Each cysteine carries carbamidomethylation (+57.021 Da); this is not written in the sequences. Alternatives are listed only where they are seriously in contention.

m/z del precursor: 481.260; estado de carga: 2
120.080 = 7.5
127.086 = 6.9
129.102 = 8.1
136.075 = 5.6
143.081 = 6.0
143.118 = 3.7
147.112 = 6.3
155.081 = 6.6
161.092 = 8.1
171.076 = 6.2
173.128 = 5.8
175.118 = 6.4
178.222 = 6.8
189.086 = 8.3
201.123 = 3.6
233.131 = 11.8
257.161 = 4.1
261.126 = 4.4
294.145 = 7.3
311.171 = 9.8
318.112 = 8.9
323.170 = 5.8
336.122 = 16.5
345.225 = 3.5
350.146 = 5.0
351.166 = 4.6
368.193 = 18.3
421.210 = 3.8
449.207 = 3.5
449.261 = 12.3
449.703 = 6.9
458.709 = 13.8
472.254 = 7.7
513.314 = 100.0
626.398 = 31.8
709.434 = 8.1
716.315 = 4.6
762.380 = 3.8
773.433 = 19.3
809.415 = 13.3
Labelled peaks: {"175.118": "y(1) +R", "345.225": "y(3) +AV", "513.314": "y(5) +PA", "257.161": "y(5)(2+)", "626.398": "y(6) +L", "773.433": "y(7) +M[+15.9949]", "189.086": "b(2) +ST", "336.122": "b(3) +M[+15.9949]", "449.207": "b(4) +L", "709.434": "y(7)-CH4SO", "171.076": "b(2)-H2O", "318.112": "b(3)-H2O", "161.092": "a(2)", "421.210": "a(4)", "449.261": "precursor-CH4SO(2+)", "472.254": "precursor-H2O(2+)", "143.081": "internal AA", "233.131": "internal M[+15.9949]L-CO", "261.126": "internal M[+15.9949]L"}
Call: STM[+15.9949]LPAAVR
Assignment confidence: firm, 99%
Modified residues: oxidation on M3
Elemental formula: C40H72N12O13S
Monoisotopic mass: 960.5063 Da
Intensity explained: 64%
Protein match: Protein transport protein Sec24D (SEC24D, O94855)
Protein's organism: Homo sapiens

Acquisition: This sample is of Homo sapiens origin. The protease here was trypsin. Tandem mass spectra were obtained on Orbitrap Fusion Lumos by means of HCD fragmentation.